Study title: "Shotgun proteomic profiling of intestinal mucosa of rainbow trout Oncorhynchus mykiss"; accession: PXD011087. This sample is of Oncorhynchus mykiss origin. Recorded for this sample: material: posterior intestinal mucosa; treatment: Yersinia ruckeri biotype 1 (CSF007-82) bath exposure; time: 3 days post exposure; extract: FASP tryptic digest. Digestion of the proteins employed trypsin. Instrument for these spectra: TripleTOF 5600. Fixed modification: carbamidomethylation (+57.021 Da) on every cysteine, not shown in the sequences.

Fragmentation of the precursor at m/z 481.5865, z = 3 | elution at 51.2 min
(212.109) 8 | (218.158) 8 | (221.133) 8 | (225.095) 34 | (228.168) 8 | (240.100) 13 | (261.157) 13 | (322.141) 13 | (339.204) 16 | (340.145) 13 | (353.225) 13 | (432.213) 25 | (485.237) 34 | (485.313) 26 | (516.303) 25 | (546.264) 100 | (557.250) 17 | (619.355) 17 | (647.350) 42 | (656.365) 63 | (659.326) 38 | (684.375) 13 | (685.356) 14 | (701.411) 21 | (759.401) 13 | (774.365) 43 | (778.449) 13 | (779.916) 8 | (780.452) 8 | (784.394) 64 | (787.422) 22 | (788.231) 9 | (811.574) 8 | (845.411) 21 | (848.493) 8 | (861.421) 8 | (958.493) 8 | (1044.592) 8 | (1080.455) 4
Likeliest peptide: HSLFLADINQER
Assignment confidence: secure
Runners-up: none close
Modified residues: none
Molecular formula: C63H99N19O20
Matched intensity: 36%
Marked peaks: y3+ (432.213), y4+ (546.264), y6+ (774.365), y7+ (845.411), y8+ (958.493), b2+ (225.095), b7+ (784.394)